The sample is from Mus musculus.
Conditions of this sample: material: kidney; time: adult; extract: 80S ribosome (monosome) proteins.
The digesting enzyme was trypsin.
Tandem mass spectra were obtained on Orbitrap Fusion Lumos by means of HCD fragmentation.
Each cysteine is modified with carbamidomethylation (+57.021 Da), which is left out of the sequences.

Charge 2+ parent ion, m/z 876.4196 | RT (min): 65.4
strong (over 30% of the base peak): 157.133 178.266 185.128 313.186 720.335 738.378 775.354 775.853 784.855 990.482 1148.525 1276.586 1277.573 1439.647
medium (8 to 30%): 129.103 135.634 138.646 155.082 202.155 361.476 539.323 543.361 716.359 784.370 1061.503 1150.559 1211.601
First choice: AIQYGASAHDWMFRV (90%)
Modifications: none; Formula: C80H114N22O21S; Calculated monoisotopic mass: 1750.8250 Da; Error: -0.2 ppm; Intensity explained: 58%; Backbone bonds with an ion: 6 of 14; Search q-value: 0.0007; Protein match: Branched-chain-amino-acid aminotransferase, mitochondrial (Bcat2, O35855); Precursor neutral mass: 1750.825 Da
Fragment annotation:
157.133	a_2
185.128	b_2
313.186	b_3
720.335	y_12 2+
738.378	y_5
775.354	y_13-H2O 2+
775.853	y_13-NH3 2+
784.370	y_13 2+
1061.503	y_8
1148.525	y_9
1276.586	y_11
1439.647	y_12